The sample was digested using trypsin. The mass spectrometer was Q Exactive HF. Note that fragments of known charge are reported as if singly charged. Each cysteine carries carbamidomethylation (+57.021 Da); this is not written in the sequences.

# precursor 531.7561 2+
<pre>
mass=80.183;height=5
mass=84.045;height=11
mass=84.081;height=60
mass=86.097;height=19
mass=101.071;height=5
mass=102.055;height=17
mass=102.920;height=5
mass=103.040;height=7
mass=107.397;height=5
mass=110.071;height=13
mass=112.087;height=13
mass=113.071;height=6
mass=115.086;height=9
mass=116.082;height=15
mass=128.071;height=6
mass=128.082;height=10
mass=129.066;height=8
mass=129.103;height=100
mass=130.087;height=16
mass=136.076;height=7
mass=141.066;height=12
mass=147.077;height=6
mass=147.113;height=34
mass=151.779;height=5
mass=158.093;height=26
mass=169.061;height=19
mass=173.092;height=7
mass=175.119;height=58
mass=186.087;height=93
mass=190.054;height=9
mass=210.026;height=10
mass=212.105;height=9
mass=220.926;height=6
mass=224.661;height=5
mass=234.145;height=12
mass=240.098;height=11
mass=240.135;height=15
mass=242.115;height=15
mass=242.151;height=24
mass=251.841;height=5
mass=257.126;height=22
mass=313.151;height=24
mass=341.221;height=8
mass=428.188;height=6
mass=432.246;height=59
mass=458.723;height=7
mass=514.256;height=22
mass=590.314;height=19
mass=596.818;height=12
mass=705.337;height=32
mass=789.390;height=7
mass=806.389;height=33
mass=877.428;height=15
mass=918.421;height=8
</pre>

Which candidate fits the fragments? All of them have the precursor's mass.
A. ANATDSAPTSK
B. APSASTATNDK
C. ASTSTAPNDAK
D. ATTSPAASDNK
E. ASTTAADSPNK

A = ANATDSAPTSK. Match counts for b and y ions: 9 for A, 1 for B, 1 for C, 2 for D and 1 for E.

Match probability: 0.99
Fragment assignments:
| m/z | ion |
|---|---|
| 84.081 | K-NH3 immonium |
| 129.103 | y1-H2O |
| 130.087 | y1-NH3 |
| 147.113 | y1 |
| 158.093 | a2 |
| 169.061 | b2-NH3 |
| 186.087 | b2 |
| 234.145 | y2 |
| 240.098 | b3-NH3 |
| 257.126 | b3 |
| 432.246 | y4 |
| 590.314 | y6 |
| 705.337 | y7 |
| 806.389 | y8 |
| 877.428 | y9 |